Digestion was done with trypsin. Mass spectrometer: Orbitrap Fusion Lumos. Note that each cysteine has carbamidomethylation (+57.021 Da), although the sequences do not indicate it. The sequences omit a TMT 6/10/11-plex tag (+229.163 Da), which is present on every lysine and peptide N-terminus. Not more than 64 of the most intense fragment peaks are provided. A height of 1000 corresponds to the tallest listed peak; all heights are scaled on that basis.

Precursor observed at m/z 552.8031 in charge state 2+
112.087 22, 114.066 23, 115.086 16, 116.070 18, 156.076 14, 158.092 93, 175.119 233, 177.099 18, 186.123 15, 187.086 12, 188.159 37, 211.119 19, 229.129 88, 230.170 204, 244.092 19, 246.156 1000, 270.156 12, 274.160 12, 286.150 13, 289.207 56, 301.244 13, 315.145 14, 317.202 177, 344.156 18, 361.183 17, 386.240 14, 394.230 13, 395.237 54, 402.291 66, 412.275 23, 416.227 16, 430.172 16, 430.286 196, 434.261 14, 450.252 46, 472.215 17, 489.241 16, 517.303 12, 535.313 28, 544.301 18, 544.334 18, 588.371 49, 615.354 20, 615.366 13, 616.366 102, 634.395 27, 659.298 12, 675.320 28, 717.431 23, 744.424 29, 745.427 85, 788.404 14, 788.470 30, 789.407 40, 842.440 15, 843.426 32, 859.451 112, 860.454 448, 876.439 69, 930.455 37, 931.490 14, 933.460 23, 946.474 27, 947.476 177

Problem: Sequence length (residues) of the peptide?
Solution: Peptide length = 7 residues.

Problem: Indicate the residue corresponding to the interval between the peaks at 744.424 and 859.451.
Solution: They sit 115.027 apart, and that matches aspartate (D) (residue mass 115.027).

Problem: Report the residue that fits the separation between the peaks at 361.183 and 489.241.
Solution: A difference of 128.058 is observed; it matches glutamine (Q), residue mass 128.059.

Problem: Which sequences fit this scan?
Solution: SLWQDAR (confidence 99%)

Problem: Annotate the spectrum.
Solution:
| m/z | ion |
|---|---|
| 175.119 | y1 |
| 246.156 | y2 |
| 361.183 | y3 |
| 489.241 | y4 |
| 675.320 | y5 |
| 788.404 | y6 |
| 317.202 | b1 |
| 430.286 | b2 |
| 616.366 | b3 |
| 744.424 | b4 |
| 859.451 | b5 |
| 158.092 | y1-NH3 |
| 229.129 | y2-NH3 |
| 344.156 | y3-NH3 |
| 472.215 | y4-NH3 |
| 412.275 | b2-H2O |
| 289.207 | a1 |
| 402.291 | a2 |
| 588.371 | a3 |
| 244.092 | int(QD) |
| 315.145 | int(WQ) |
| 430.172 | int(WQD) |
| 112.087 | imm. R-NH3 |
| 230.170 | cleaved tag |

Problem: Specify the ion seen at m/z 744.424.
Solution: What appears at m/z 744.424 is b4, namely the first 4 residues (SLWQ), charge 1+.

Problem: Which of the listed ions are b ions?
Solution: b1, b2, b3, b4 and b5.

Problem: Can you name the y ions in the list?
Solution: y1, y2, y3, y4, y5 and y6.

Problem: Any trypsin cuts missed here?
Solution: Zero.